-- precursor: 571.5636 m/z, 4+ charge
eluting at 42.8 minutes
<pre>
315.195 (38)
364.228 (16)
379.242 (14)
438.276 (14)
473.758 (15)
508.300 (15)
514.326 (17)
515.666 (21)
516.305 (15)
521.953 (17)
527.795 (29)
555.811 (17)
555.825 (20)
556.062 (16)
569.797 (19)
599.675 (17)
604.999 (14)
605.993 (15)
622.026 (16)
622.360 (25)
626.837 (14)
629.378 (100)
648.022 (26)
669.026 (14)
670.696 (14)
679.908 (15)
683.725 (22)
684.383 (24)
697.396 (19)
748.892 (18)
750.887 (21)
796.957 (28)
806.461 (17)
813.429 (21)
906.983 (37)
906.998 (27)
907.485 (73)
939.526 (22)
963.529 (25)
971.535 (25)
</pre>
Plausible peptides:
* PM[Oxidation]ILGYWNVRGLTHPIRML	toss-up
Interpreted peaks: 629.378 (y5), 907.485 (y15++ isotope), 315.195 (y5++), 906.983 (y15++), 796.957 (y13++), 963.529 (y16++), 750.887 (b13-NH3++), 813.429 (b7-CH4SO), 604.999 (y15+++)

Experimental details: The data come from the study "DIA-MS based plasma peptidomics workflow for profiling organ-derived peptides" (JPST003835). The biological material was derived from Mus musculus. Sample details: material: liver; extract: endogenous peptide extract. The experiment did not involve protease digestion of the sample. Measured on timsTOF HT.